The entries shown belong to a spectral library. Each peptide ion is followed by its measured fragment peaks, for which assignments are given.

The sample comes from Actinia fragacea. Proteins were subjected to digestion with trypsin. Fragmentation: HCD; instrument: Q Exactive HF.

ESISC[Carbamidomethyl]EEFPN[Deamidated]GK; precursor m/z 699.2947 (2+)
> 101.071: 12
> 102.055: 10 a1
> 110.071: 40
> 120.080: 10 immonium F
> 129.102: 26 y1-H2O
> 130.086: 12 y1-NH3
> 133.043: 14 immonium C(cam)
> 136.075: 9
> 147.113: 28 y1
> 157.133: 8
> 170.092: 9
> 173.128: 9
> 186.123: 14 y2-H2O
> 199.071: 15 b2-H2O
> 201.123: 14
> 204.133: 22 y2
> 214.118: 10
> 215.138: 17
> 217.081: 18 b2
> 218.095: 16
> 232.074: 8
> 243.133: 15
> 246.089: 28
> 248.069: 11
> 251.149: 12
> 260.196: 10
> 290.080: 8
> 294.144: 10
> 303.775: 11
> 312.154: 19 b3-H2O
> 319.160: 19 y3
> 359.172: 12
> 377.110: 10 int. SC[Carbamidomethyl]E
> 398.202: 21 y4-H2O
> 399.183: 9 b4-H2O
> 416.212: 100 y4
> 419.121: 8 int. C[Carbamidomethyl]EE
> 496.230: 19
> 519.779: 27
> 533.750: 7
> 545.270: 8
> 563.277: 18 y5
> 708.326: 8
> 738.358: 8
> 752.338: 12
> 779.365: 8
> 788.409: 17
> 803.349: 8 y7-H2O
> 809.389: 9
> 821.362: 10 y7
> 833.367: 7
> 852.499: 10
> 853.503: 15
> 892.444: 9
> 901.491: 30
> 932.936: 8
> 933.448: 13
> 940.543: 32
> 966.584: 9
> 981.393: 12 y8
> 1038.550: 23
> 1066.495: 8
> 1068.424: 51 y9
> 1137.528: 11
How sure: confident, 99%

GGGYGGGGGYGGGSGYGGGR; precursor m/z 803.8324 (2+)
> 104.265: 4
> 129.102: 6
> 136.075: 28 immonium Y
> 141.065: 5
> 159.076: 6
> 175.118: 5 y1
> 187.071: 12
> 193.096: 5 int. GY-CO
> 221.091: 8 int. GY
> 229.092: 4 int. GGGG
> 278.112: 7 int. GGY
> 286.113: 5
> 290.112: 4
> 303.785: 5
> 307.138: 8 a4
> 316.112: 4
> 325.124: 5
> 335.132: 4 b4
> 346.182: 7 y4
> 347.133: 6
> 364.159: 11 a5
> 392.153: 5 b5
> 404.156: 4
> 421.181: 14 a6
> 431.164: 5 b6-H2O
> 433.213: 13
> 449.175: 6 b6
> 461.175: 4
> 478.201: 12 a7
> 488.187: 19 b7-H2O
> 506.196: 7 b7
> 545.206: 6 b8-H2O
> 551.236: 4 y13^2+
> 579.747: 4 y14^2+
> 586.327: 7
> 596.277: 4
> 601.315: 5
> 624.240: 4
> 641.264: 13
> 651.248: 7
> 653.299: 10 y7
> 684.780: 4
> 693.786: 5
> 708.269: 6
> 710.319: 12 y8
> 713.294: 4
> 722.298: 6
> 765.286: 4 b10-H2O
> 767.339: 15 y9
> 794.826: 4 p-H2O^2+
> 795.330: 10
> 824.359: 23 y10
> 870.859: 4
> 881.381: 32
> 938.403: 100
> 1046.462: 5
> 1101.465: 34 y13
> 1158.485: 20 y14
> 1160.500: 7
> 1215.513: 18 y15
> 1272.531: 12 y16
> 1329.544: 4
> 1386.562: 5
> 1443.583: 7
How sure: probable, 90%
Not ruled out: GGGYGGGGYGGGGSGYGGGR (unlikely, 5%)